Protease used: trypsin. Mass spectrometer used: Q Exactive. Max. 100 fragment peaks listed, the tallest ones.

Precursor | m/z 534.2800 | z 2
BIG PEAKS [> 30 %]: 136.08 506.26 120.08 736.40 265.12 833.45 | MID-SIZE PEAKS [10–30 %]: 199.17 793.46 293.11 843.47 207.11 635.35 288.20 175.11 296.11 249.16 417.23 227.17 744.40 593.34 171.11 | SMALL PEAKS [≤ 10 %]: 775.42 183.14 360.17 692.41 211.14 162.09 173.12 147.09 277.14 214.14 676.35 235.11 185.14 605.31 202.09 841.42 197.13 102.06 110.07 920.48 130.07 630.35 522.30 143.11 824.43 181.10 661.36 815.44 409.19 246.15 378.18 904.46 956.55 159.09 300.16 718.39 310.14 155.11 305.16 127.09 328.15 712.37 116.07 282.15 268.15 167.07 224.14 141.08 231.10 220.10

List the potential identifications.
FSPTEFLAR
ID confidence: 0.99

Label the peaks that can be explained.
| m/z | ion |
|---|---|
| 102.06 | imm(E) |
| 120.08 | imm(F) |
| 207.11 | a2 |
| 235.11 | b2 |
| 246.15 | y2 |
| 310.14 | internal PTE-H2O |
| 328.15 | internal PTE |
| 417.23 | y7^2 |
| 635.35 | y5 |
| 718.39 | y6-H2O |
| 736.40 | y6 |
| 815.44 | y7-H2O |
| 833.45 | y7 |
| 920.48 | y8 |

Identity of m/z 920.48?
The ion y8 gives the peak at m/z 920.48; it corresponds to the last 8 residues (SPTEFLAR), charge 1+.

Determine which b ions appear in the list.
b2.

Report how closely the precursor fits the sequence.
Using the theoretical m/z of 534.2796, one obtains an error of +0.7 ppm.

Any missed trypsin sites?
Missed sites: 0.